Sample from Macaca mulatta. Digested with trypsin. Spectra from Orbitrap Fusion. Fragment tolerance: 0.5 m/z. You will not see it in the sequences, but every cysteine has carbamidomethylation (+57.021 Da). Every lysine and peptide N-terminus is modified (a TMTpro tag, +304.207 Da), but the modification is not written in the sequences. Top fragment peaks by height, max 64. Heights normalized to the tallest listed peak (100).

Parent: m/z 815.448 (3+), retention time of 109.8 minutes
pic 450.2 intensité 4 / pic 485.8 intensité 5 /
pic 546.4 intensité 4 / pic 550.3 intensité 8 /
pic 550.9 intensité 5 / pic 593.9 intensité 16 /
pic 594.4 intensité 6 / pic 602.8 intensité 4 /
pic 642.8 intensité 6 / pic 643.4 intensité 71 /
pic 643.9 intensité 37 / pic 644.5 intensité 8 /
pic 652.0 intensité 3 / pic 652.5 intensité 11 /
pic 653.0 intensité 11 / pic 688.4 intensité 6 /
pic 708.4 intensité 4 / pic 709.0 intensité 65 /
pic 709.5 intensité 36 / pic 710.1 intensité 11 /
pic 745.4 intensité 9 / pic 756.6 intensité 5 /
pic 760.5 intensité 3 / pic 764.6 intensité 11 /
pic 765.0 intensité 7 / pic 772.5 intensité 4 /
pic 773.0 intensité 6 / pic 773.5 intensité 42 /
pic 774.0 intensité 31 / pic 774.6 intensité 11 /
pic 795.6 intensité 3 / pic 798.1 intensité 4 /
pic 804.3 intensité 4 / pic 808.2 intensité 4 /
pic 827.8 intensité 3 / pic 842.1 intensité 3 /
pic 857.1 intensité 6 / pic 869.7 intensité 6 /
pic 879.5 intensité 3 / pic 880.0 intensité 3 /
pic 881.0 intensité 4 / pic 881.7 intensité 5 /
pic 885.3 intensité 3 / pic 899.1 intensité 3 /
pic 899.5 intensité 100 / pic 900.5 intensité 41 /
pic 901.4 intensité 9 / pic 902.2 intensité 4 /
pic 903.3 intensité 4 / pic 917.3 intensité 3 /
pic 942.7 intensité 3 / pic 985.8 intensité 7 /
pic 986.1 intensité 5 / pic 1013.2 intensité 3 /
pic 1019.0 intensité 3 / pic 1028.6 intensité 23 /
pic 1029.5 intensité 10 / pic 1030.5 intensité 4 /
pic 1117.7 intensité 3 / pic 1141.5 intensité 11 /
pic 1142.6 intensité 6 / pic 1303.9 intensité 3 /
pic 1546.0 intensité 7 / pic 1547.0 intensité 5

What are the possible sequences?
AVAPLLTFSVLEPGGPGGCAAR, very strong, 99%

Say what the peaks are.
y10 899.5
b4 643.4
b11^2 709.0
b12^2 773.5
y10 isotope 900.5
y11 1028.6
b12-H2O^2 764.6
b10^2 652.5
y12 1141.5
y11 isotope 1029.5
y8 745.4
y20^2 985.8
b12 1546.0
y7 688.4
b6 869.7
y12 isotope 1142.6
b5 756.6
b12 isotope 1547.0
b3 546.4
a7 942.7
b8 1117.7
b10 1303.9

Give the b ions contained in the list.
b3, b4, b5, b6, b8, b10, b11 and b12.